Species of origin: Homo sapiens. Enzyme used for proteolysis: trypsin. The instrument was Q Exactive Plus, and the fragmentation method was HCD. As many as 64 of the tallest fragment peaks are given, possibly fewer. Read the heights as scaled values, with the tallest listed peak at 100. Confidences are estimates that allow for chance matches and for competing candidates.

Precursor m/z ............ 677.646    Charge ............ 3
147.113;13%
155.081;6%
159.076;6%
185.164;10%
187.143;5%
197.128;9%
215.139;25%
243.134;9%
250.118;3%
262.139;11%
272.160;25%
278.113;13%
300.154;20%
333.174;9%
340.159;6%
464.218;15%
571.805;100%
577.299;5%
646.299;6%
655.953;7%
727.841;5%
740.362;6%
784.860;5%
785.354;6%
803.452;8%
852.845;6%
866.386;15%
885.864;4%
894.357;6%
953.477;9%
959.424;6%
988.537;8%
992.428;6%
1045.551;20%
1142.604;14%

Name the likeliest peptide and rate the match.
LE[Carbamidomethyl]YNYNSHNVYIMADK (highly likely, 85%); or [Carbamidomethyl]-LEYNYNSHNVYIMADK (less likely, 5%)

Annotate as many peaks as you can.
147.113: y1, 262.139: y2, 272.160: a2, 300.154: b2, 333.174: y3, 464.218: y4, 577.299: y5, 727.841: y12(2+), 740.362: y6, 784.860: y13(2+), 866.386: y14(2+), 953.477: y8, 959.424: y15(2+)